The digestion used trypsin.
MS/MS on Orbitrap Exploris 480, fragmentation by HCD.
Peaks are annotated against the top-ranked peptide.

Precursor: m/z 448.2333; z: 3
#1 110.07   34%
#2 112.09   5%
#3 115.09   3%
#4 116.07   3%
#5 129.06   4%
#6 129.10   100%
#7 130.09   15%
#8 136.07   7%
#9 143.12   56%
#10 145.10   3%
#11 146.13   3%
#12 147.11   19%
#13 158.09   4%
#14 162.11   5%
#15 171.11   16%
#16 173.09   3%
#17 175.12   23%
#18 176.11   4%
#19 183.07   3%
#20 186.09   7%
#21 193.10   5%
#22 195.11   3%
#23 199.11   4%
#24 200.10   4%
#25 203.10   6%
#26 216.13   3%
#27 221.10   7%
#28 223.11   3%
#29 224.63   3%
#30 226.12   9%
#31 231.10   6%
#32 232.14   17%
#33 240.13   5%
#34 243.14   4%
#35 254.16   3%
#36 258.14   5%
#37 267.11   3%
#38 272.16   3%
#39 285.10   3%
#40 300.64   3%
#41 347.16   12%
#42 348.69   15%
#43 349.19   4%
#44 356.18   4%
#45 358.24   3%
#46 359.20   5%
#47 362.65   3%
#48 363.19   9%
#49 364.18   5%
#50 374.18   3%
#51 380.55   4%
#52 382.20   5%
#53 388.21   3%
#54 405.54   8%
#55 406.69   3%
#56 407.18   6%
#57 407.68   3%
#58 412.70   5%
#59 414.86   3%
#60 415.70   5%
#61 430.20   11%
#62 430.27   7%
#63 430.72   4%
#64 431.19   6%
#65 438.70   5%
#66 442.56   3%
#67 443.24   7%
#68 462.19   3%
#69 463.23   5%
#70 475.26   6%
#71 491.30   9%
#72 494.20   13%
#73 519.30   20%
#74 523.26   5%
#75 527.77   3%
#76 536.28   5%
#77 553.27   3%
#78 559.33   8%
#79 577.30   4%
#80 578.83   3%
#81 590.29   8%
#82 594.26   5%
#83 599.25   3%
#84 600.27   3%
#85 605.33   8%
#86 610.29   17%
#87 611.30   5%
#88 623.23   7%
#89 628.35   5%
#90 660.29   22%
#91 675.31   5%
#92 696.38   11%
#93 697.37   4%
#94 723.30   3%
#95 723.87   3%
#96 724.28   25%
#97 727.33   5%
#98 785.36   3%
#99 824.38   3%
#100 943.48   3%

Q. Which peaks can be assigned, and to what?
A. y1 at 147.11 | y4 at 475.26 | y5 at 590.29 | y6 at 727.33 | y6^2 at 364.18 | y7 at 824.38 | y7^2 at 412.70 | b2 at 254.16 | b3^2 at 176.11 | b4^2 at 224.63 | b5 at 519.30 | b9^2 at 463.23 | y1-H2O at 129.10 | y1-NH3 at 130.09 | p-NH3^3 at 442.56 | imm H at 110.07 | imm R-NH3 at 112.09

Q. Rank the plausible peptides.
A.
#1 RPPPAPHDGDRK (confident)

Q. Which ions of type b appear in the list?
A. b2, b3, b4, b5 and b9.

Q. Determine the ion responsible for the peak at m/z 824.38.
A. Ion y7 is the peak at m/z 824.38: the last 7 residues (PHDGDRK), charge 1+.

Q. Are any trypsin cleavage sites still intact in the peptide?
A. The enzyme failed to cut after R11, giving a count of 1.

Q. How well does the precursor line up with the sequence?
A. The theoretical value, m/z 448.2373, yields a relative error of -9.0 ppm.